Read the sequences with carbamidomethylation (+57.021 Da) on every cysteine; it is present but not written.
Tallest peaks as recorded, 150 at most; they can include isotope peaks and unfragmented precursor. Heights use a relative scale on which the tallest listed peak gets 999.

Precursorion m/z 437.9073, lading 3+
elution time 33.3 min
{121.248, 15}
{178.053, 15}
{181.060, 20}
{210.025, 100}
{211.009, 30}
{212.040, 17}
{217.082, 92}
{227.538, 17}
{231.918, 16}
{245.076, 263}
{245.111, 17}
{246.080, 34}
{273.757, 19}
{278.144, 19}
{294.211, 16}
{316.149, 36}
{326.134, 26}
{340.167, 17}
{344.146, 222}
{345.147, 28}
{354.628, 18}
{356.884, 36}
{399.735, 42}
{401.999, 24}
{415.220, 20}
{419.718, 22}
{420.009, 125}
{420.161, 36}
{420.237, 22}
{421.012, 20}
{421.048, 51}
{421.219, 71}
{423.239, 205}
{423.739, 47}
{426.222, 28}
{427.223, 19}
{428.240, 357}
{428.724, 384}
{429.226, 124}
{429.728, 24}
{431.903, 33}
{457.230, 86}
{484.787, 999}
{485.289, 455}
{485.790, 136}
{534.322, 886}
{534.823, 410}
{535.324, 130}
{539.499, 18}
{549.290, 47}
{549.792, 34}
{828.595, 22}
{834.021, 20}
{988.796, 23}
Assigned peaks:
  399.735 y6²⁺
  484.787 y8²⁺ +IG
  534.322 y9²⁺ +V
  245.076 b2 +DE
  344.146 b3 +V
  457.230 b4 +I
  326.134 b3-H2O
  217.082 a2
  316.149 a3
  431.903 parent-H2O³⁺
  246.080 b2+i
  345.147 b3+i
  485.289 y8²⁺+i
  485.790 y8²⁺+2i
  534.823 y9²⁺+i
  535.324 y9²⁺+2i
Peptide call: DEVIGPLLHYR
Reliability: good, 90%
Modifications: none
Formula: C60H94N16O17
Theoretical neutral mass: 1310.6983 Da
Precursor error: +1.4 ppm
Neutral mass: 1310.700 Da
Residues the ladder does not order: D1-E2, P6-R11

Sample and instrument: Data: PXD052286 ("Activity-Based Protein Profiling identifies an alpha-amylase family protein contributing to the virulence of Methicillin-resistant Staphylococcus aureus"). The sample derives from Staphylococcus aureus. Recorded for this sample: strain: USA300 JE2; material: cells; medium: tryptic soy agar with 100 mM MgCl2; time: 24 h growth; extract: streptavidin enrichment of probe-labelled proteins. The protease used was trypsin. Precursors were fragmented using CID; instrument: LTQ Orbitrap.